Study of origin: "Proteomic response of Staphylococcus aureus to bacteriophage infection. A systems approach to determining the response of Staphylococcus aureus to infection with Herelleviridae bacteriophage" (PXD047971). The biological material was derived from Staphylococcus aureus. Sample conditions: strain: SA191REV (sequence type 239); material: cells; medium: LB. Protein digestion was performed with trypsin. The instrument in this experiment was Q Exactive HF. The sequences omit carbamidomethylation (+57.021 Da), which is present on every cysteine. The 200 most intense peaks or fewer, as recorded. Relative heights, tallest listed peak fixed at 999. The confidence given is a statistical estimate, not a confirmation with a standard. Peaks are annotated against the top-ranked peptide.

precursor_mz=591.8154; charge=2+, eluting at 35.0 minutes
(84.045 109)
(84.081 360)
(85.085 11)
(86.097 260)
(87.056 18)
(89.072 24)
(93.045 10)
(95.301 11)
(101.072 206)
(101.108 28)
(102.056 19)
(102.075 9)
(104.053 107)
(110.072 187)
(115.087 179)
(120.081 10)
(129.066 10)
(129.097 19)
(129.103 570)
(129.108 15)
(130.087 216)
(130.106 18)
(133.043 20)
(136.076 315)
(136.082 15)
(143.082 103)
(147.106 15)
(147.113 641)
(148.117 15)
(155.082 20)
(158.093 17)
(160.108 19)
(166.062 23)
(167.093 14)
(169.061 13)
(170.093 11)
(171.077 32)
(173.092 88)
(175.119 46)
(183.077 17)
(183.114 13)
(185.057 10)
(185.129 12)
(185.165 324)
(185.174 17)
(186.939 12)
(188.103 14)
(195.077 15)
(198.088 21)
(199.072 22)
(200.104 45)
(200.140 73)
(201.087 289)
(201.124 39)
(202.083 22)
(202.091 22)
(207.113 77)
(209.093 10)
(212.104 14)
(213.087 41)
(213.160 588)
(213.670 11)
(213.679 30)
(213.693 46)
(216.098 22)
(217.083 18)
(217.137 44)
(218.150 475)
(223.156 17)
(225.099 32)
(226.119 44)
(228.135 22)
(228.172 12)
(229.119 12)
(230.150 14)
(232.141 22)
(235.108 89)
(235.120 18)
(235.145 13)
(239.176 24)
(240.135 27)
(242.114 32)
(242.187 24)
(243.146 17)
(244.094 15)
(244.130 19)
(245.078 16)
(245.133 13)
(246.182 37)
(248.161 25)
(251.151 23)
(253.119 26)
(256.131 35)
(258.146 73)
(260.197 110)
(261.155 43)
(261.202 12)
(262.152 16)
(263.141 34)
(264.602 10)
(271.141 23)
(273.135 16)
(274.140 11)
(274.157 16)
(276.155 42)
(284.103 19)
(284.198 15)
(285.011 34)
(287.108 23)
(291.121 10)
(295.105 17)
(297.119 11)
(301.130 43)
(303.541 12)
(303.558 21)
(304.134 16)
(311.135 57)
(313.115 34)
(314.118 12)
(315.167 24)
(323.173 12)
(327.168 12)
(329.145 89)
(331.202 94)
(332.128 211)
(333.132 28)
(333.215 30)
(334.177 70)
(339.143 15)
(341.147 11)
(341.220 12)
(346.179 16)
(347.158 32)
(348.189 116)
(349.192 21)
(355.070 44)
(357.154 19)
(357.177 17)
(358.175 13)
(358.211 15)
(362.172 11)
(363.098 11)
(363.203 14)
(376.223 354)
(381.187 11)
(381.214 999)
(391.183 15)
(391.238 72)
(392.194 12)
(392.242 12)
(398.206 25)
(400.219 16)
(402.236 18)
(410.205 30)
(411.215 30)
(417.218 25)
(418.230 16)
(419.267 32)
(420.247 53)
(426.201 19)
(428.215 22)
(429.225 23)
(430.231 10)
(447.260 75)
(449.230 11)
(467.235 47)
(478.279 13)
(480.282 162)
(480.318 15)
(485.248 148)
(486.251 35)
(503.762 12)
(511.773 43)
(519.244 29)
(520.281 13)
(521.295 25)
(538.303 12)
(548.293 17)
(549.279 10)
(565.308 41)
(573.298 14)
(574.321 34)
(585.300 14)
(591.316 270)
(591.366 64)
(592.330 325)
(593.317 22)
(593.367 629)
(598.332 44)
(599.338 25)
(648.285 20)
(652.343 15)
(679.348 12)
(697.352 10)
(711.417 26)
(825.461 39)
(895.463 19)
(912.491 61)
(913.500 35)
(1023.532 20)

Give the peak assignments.
147.113 = y1, 261.155 = y2, 348.189 = y3, 485.248 = y4, 598.332 = y5, 711.417 = y6, 825.461 = y7, 912.491 = y8, 143.082 = b2, 271.141 = b3, 358.175 = b4, 585.300 = b6, 418.230 = b8^2+, 129.103 = y1-H2O, 130.087 = y1-NH3, 244.130 = y2-NH3, 467.235 = y4-H2O, 895.463 = y8-NH3, 1023.532 = y9-NH3, 511.773 = y9-H2O^2+, 341.147 = b4-NH3, 115.087 = a2, 243.146 = a3, 315.167 = int SNL, 339.143 = int HSN, 341.220 = int NLI, 478.279 = int NLIH, 84.045 = imm Q-NH3, 84.081 = imm K-NH3, 86.097 = imm L/I, 87.056 = imm N, 101.072 = imm Q, 101.108 = imm K, 110.072 = imm H, 85.085 = imm K-NH3 13C, 102.075 = imm Q 13C, 130.106 = y1-H2O 13C, 148.117 = y1 13C, 349.192 = y3 13C, 486.251 = y4 13C, 599.338 = y5 13C, 913.500 = y8 13C

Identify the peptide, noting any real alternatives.
  AAQSNLIHSNK: 99%

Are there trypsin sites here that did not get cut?
It has none.